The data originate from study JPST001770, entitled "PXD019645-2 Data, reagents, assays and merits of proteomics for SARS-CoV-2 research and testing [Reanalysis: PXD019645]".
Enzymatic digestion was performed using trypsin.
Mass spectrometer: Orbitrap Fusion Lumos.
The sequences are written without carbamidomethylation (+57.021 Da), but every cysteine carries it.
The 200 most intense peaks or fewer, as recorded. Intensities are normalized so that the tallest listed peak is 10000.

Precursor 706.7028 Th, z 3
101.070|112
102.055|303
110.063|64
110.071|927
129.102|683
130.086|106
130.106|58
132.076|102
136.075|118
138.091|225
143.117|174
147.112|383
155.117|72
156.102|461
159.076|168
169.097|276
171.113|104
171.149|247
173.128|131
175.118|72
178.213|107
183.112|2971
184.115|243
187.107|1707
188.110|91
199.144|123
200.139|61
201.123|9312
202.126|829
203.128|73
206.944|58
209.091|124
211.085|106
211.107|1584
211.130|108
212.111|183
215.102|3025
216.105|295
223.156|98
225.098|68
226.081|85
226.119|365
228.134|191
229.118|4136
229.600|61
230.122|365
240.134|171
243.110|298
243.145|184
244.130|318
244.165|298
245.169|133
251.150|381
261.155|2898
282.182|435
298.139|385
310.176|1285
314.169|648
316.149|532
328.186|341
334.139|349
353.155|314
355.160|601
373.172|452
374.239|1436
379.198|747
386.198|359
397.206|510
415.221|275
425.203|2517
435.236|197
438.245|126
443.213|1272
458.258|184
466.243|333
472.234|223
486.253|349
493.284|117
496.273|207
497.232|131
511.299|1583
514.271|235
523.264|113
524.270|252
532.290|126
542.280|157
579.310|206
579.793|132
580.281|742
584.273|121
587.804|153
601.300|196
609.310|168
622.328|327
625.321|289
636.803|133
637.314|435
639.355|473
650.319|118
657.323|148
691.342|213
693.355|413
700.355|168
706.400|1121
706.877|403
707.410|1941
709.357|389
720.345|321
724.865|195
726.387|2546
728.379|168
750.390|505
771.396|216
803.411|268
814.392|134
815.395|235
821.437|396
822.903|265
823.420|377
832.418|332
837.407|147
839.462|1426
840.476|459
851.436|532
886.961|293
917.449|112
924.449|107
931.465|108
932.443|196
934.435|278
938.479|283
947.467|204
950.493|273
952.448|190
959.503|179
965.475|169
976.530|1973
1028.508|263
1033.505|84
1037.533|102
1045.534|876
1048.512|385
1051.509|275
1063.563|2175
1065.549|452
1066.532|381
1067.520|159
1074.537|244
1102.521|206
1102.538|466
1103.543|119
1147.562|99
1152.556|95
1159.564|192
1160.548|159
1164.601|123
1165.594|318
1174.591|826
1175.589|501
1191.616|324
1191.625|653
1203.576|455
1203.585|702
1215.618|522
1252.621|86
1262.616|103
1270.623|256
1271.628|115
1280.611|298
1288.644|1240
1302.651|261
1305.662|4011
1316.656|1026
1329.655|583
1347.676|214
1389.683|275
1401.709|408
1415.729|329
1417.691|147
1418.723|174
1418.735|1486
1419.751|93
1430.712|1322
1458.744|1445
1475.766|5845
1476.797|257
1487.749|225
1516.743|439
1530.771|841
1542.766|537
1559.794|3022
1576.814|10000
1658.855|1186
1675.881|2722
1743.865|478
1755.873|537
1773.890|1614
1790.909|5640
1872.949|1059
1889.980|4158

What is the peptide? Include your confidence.
- EVVDVTGLNQSHLSQHLNK 99%

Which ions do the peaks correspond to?
101.070 is imm(Q); 102.055 is a1; 110.071 is imm(H); 129.102 is y1-H2O; 130.086 is y1-NH3; 130.106 is y1-H2O 13C; 143.117 is int. GL-CO; 147.112 is y1; 159.076 is int. TG; 171.113 is int. GL; 171.149 is int. VV-CO; 187.107 is int. VD-CO; 188.110 is int. VD-CO 13C; 199.144 is int. VV; 200.139 is int. LN-CO; 201.123 is a2; 202.126 is a2 13C; 203.128 is a2 13C2; 211.107 is b2-H2O; 212.111 is b2-H2O 13C; 215.102 is int. VD; 216.105 is int. VD 13C; 223.156 is int. HL-CO; 225.098 is int. SH; 228.134 is int. LN; 229.118 is b2; 230.122 is b2 13C; 243.110 is int. NQ; 243.145 is y2-H2O; 244.130 is y2-NH3; 251.150 is int. HL; 261.155 is y2; 298.139 is int. DVT-H2O; 310.176 is b3-H2O; 314.169 is int. VVD; 316.149 is int. DVT; 328.186 is b3; 353.155 is int. QSH; 373.172 is int. DVTG; 374.239 is y3; 415.221 is a4; 425.203 is b4-H2O; 443.213 is b4; 466.243 is int. QSHL; 493.284 is y4-H2O; 511.299 is y4; 524.270 is b5-H2O; 532.290 is y9²⁺; 542.280 is b5; 587.804 is y10-NH3²⁺; 622.328 is y5-NH3; 625.321 is b6-H2O; 639.355 is y5; 700.355 is b7; 709.357 is y6-NH3; 726.387 is y6; 886.961 is y16-H2O²⁺; 959.503 is y8-NH3; 976.530 is y8; 1063.563 is y9; 1174.591 is y10-NH3; 1175.589 is y10-NH3 13C; 1191.625 is y10; 1288.644 is y11-NH3; 1305.662 is y11; 1401.709 is y12-NH3; 1418.735 is y12; 1419.751 is y12 13C; 1458.744 is y13-NH3; 1475.766 is y13; 1559.794 is y14-NH3; 1576.814 is y14; 1658.855 is y15-NH3; 1675.881 is y15; 1773.890 is y16-NH3; 1790.909 is y16; 1872.949 is y17-NH3; 1889.980 is y17